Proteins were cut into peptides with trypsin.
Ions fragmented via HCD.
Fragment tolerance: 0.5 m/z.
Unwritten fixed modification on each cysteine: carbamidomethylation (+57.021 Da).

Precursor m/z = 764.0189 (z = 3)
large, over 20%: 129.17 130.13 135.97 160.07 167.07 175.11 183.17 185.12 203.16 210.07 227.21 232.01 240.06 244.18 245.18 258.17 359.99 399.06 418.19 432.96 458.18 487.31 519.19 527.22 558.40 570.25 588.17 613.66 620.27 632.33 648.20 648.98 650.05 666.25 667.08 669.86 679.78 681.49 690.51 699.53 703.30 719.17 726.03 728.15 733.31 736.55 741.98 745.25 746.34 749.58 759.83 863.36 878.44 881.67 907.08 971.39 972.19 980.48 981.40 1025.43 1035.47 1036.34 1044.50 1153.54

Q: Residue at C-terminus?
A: R, arginine.

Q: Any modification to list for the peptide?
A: No.

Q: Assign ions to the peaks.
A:
y(1): 175.11
y(2): 232.01
y(4): 418.19
y(5): 519.19
y(6): 620.27
y(8): 878.44
y(9): 1025.43
y(10): 1153.54
y(12)^2: 669.86
y(15)^2: 863.36
y(16)^2: 907.08
y(17)^2: 980.48
y(18)^2: 1044.50
b(2): 203.16
y(18)-H2O^2: 1035.47
b(2)-H2O: 185.12

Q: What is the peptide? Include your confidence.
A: TTQFSCNLGQKFEETTADGR [0.99]

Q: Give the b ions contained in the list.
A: b2.

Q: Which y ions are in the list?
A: y1, y2, y4, y5, y6, y8, y9, y10, y12, y15, y16, y17 and y18.

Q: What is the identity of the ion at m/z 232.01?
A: Assignment for m/z 232.01: y(2), i.e. the last 2 residues (GR), charge 1+.